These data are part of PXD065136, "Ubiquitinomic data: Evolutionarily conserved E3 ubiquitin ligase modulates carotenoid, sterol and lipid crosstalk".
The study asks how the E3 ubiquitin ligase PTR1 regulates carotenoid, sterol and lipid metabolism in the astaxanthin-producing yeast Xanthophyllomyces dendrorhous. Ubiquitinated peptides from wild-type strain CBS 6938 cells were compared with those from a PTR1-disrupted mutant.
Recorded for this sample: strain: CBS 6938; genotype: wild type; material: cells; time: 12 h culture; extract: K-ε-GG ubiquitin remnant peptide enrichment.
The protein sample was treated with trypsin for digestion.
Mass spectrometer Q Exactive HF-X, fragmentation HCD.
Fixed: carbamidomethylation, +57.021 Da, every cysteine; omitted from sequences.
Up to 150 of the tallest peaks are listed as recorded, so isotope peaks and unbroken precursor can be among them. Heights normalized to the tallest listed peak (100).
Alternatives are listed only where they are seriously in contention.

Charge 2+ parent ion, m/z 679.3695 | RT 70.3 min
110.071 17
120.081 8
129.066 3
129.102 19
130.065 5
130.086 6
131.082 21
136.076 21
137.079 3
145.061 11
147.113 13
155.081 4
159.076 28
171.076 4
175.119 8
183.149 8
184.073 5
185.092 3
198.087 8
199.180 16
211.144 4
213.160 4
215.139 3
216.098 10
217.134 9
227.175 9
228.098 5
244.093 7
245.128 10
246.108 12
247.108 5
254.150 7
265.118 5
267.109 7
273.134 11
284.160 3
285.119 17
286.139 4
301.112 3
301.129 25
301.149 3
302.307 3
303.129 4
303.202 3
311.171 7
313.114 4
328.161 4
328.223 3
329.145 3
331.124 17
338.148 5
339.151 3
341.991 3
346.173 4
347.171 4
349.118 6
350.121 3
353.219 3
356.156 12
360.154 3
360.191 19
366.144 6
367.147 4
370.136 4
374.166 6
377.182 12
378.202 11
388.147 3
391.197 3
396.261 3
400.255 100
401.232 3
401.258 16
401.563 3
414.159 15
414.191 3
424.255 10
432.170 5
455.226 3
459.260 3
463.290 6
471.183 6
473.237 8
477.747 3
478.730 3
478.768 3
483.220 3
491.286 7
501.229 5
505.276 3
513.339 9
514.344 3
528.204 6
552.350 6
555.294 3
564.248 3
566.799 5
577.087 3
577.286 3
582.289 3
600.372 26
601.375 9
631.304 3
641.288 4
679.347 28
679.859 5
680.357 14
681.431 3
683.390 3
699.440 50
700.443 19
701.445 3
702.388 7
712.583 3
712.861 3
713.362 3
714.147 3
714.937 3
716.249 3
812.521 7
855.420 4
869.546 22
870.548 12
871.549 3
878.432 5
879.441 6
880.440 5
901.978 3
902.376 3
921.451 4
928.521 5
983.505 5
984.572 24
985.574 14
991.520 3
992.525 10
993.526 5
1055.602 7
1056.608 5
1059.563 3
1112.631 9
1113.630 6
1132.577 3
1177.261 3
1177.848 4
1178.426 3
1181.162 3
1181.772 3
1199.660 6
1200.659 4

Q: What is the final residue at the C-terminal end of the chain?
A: The residue is lysine (K).

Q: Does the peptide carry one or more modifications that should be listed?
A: No, there is none to report.

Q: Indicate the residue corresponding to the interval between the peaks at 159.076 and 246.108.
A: Subtraction gives 87.032, which matches the residue mass of serine (S) (87.032).

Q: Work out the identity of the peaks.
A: 400.255 y4, 699.440 y7, 159.076 b2, 600.372 y6, 984.572 y10, 869.546 y9, 131.082 a2, 700.443 y7 isotope, 129.102 y1-H2O, 331.124 int SGAD, 285.119 b4-H2O, 401.258 y4 isotope, 985.574 y10 isotope, 147.113 y1, 356.156 b5-H2O, 246.108 b3, 870.548 y9 isotope, 145.061 int SG, 216.098 int ASG, 513.339 y5, 601.375 y6 isotope, 1112.631 y12, 183.149 int LP-CO, 198.087 int ASG-H2O, 812.521 y8, 254.150 int PGV, 1055.602 y11, 244.093 int GAD, 528.204 b7-H2O, 1113.630 y12 isotope, 374.166 b5, 130.086 y1-NH3, 1199.660 y13, 471.183 b6-H2O, 228.098 b3-H2O, 1056.608 y11 isotope, 211.144 int LP, 641.288 b8-H2O, 303.129 b4, 346.173 a5, 1200.659 y13 isotope, 155.081 int PG, 213.160 int IV, 286.139 int DGI, 303.202 y3, 681.431 y7-H2O, 514.344 y5 isotope, 871.549 y9 2nd isotope, 701.445 y7 2nd isotope, 129.066 int GA, 301.112 int GADG

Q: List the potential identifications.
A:
1. SASGADGIVSLPGVK [0.99]

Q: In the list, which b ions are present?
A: b2, b3, b4 and b5.